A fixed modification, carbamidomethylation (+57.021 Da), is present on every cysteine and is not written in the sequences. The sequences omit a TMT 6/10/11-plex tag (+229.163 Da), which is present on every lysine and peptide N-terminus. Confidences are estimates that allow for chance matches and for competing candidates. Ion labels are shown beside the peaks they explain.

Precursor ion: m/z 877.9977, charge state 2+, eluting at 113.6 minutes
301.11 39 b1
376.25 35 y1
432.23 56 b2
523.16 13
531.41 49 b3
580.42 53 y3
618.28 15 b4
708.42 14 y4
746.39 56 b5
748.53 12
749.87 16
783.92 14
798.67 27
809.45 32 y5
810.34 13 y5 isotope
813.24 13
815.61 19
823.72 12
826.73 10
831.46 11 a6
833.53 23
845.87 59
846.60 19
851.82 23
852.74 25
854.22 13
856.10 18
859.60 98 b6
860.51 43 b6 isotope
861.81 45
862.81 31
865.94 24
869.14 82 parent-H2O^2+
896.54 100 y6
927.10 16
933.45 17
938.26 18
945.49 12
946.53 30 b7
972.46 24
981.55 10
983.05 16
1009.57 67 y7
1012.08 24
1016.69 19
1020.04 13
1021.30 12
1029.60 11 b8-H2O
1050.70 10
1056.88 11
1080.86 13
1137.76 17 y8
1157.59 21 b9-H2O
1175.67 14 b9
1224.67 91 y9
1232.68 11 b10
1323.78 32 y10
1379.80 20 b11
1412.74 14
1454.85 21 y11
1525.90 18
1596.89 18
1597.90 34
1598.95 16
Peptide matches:
1. AMVSQISTQGFK (prob. 0.99)
Modified residues: only the fixed ones | Theoretical neutral mass: 1753.9802 Da | Mass error: +0.3 ppm | Share of listed intensity explained: 58% | Bonds covered: 11 of 11 | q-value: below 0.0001 | Organism: Homo sapiens | Precursor neutral mass: 1753.981 Da

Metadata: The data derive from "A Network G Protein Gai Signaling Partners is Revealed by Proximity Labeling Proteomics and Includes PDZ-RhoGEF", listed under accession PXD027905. The analysed material came from Homo sapiens. Cleavage enzyme: trypsin. Run on Orbitrap Fusion, fragmented with CID. The fragment scans are low resolution (about ±0.5 m/z).